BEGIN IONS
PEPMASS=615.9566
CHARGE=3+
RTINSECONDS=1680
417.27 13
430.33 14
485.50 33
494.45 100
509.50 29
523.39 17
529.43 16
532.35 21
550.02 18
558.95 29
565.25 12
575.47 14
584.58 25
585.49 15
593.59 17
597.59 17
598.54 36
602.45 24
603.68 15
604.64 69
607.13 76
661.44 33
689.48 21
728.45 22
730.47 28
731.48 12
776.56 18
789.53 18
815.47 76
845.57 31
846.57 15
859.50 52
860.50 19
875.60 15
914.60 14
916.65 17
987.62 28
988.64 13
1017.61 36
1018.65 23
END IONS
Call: MKNDIQEPTQEEIDR
Probability: 90%
Modifications: none | Calculated mass: 1844.8574 Da | Precursor error: -5.1 ppm | Explained intensity: 42% | Cleavages seen: 6 of 14 | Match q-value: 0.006 | Measured neutral mass: 1844.848 Da
Annotated peaks:
532.35,y4
661.44,y5
789.53,y6
987.62,y8
494.45,y8++
558.95,y9++
602.45,b5
730.47,b6
859.50,b7
430.33,b7++
529.43,b9++
593.59,b10++
550.02,y9-H2O++
584.58,b10-H2O++
731.48,b6 13C
860.50,b7 13C
988.64,y8 13C

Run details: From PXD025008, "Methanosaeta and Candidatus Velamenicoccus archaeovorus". Sample conditions: run type: fraction series; organism: Methanosaeta and Candidatus Velamenicoccus archaeovorus (enrichment culture); material: cells; medium: methanogenic medium with limonene as carbon source; fraction: gel slice 10. enzyme=trypsin. Recorded with CID fragmentation (instrument: LTQ Orbitrap Velos). The fragment scans are low resolution (about ±0.5 m/z).